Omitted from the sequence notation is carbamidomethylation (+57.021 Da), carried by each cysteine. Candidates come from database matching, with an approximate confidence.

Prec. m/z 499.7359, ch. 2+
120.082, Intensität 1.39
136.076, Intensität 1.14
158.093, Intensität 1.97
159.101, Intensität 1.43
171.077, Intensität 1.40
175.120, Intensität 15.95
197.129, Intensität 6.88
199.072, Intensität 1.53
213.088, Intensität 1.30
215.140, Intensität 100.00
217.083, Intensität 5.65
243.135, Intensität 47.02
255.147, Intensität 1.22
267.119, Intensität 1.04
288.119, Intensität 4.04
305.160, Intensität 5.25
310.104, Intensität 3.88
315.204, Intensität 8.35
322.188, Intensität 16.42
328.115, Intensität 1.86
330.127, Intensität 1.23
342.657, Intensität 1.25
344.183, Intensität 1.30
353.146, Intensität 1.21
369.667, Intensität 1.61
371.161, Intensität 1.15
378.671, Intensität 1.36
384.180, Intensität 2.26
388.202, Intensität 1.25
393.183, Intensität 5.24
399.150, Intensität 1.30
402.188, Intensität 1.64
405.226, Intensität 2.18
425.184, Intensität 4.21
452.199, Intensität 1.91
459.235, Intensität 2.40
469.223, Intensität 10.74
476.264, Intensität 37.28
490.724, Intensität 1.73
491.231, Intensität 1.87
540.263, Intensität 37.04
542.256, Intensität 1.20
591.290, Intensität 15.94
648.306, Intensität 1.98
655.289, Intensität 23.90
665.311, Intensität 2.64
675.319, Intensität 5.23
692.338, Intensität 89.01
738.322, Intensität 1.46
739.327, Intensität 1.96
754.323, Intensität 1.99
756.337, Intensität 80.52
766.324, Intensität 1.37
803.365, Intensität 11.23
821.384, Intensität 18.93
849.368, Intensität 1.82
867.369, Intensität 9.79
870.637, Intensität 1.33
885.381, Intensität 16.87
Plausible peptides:
* LETDAM[Oxidation]FR, 99%
Mods: oxidation on M6
Explained intensity: 86%
Backbone bonds with an ion: 7 of 7
From protein: Probable splicing factor YJU2B (YJU2B, P13994)
Species: Homo sapiens
Measured neutral mass: 997.457 Da
Assigned peaks: 120.08 imm F; 158.09 y1-NH3; 175.12 y1; 199.07 int. TD-H2O; 215.14 a2; 217.08 int. TD; 243.14 b2; 288.12 int. TDA; 305.16 y2-NH3; 322.19 y2; 344.18 b3; 369.67 y6-H2O^2; 378.67 y6^2; 405.23 y3-CH4SO; 452.20 y3-NH3; 469.22 y3; 476.26 y4-CH4SO; 540.26 y4; 591.29 y5-CH4SO; 655.29 y5; 692.34 y6-CH4SO; 738.32 y6-H2O; 756.34 y6; 821.38 y7-CH4SO; 867.37 y7-H2O; 885.38 y7

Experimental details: Sampled organism(s): Homo sapiens. The digesting enzyme was trypsin. The peptide ions were fragmented by HCD.